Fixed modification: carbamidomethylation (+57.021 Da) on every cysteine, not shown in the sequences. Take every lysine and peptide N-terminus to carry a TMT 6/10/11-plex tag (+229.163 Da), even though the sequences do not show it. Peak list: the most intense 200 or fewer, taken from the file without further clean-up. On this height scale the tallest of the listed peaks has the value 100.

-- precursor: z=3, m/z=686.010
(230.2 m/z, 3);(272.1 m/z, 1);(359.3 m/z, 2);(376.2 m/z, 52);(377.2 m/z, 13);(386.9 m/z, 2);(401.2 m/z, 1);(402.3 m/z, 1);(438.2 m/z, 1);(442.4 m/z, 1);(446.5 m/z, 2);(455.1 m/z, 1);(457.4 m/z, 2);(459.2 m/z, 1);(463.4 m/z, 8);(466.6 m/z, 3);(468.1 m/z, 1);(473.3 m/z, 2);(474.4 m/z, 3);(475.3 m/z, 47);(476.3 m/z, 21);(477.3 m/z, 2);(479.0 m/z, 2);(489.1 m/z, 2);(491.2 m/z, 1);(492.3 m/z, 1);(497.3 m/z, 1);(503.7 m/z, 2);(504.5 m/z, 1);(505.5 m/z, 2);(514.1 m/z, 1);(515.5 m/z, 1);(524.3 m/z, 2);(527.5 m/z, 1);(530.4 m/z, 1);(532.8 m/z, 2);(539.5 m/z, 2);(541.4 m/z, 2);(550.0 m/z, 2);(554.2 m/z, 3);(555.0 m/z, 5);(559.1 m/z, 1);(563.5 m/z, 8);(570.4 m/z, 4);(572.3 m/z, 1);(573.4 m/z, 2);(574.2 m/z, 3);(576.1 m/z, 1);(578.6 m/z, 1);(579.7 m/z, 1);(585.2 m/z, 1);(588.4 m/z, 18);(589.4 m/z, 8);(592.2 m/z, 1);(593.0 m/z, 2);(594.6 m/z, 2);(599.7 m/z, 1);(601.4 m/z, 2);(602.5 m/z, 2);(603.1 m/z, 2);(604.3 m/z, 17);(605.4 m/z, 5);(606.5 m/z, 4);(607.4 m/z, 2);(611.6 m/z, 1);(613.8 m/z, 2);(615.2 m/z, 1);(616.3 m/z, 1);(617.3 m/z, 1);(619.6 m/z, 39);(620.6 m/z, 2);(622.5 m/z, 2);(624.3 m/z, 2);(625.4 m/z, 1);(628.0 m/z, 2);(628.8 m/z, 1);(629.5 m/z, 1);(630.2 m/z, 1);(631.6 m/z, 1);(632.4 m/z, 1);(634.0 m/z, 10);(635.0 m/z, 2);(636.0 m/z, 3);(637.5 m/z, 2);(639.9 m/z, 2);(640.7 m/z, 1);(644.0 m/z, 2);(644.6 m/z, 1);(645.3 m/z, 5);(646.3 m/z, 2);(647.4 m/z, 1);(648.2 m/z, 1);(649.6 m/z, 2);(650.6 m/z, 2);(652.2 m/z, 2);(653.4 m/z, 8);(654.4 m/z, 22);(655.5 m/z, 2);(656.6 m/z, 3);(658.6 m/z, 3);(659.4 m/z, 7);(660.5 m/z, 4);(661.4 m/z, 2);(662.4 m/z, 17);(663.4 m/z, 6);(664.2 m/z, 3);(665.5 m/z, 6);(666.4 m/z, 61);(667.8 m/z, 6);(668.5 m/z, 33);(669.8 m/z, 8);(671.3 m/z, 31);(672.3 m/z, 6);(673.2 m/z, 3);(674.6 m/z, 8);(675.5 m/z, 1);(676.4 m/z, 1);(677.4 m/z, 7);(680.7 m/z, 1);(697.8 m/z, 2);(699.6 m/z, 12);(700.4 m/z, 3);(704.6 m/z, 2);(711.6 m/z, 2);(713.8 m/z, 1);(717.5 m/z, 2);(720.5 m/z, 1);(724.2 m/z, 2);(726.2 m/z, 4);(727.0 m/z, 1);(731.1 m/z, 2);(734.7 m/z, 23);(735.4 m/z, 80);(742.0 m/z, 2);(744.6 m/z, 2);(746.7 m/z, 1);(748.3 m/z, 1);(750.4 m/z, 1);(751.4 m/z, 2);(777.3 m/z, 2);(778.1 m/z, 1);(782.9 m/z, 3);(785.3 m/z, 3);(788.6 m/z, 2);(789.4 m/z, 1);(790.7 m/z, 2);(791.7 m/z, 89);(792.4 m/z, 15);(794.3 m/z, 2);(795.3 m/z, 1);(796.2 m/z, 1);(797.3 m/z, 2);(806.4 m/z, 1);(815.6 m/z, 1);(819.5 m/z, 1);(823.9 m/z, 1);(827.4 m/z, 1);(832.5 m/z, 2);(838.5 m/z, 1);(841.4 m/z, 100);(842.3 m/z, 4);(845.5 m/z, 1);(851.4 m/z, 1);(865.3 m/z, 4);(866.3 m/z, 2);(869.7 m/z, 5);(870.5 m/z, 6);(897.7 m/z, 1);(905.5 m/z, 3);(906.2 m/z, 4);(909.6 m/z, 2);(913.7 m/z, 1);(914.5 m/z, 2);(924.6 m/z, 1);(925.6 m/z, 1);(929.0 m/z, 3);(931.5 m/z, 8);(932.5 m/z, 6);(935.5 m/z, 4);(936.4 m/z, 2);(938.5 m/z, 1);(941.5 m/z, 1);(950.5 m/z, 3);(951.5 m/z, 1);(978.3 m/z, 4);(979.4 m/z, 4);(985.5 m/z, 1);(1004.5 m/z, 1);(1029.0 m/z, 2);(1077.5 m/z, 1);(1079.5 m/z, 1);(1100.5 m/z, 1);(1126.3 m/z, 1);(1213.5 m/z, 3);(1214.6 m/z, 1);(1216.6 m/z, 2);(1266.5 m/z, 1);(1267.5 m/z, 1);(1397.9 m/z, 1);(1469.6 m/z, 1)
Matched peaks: y1 +K at 376.2, y2 +V at 475.3, y3 +L at 588.4, y4 +A at 659.4, y6 +DM at 905.5, b3 +DMQ at 604.3, b6 +PSM[+15.9949] at 935.5, b7^2+ +E at 532.8, b9^2+ +SD at 634.0, b10^2+ +M at 699.6, b11^2+ +A at 734.7, b12^2+ +L at 791.7, b13^2+ +V at 841.4, y1-NH3 at 359.3, y3-H2O at 570.4, y1 13C at 377.2, y3 13C at 589.4, b3 13C at 605.4, y4 13C at 660.5, b6 13C at 936.4
Possible identities:
  DMQPSM[+15.9949]ESDMALVK, 90%
Elemental formula: C80[13C]8H148N18[15N]2O29S3
Bond coverage: 9 of 13
Taxon: Homo sapiens
Residues the ladder does not order: D1-Q3, P4-M6

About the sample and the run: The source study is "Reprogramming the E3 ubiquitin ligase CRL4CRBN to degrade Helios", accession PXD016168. organism=Homo sapiens. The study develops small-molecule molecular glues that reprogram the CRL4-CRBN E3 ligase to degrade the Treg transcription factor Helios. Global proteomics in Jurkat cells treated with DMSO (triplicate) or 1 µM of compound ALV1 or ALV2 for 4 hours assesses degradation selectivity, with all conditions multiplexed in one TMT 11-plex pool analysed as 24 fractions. Recorded for this sample: run type: fraction series; strain: Jurkat; material: cells; health: T-cell acute lymphoblastic leukemia cell line; time: 4 hours; tmt channels: vehicle (DMSO) x3, ALV1 1 µM, ALV2 1 µM; fraction: 7. The protein sample was treated with trypsin for digestion. Fragmentation by CID; spectra measured on Orbitrap Fusion Lumos. Fragment tolerance: 0.5 m/z.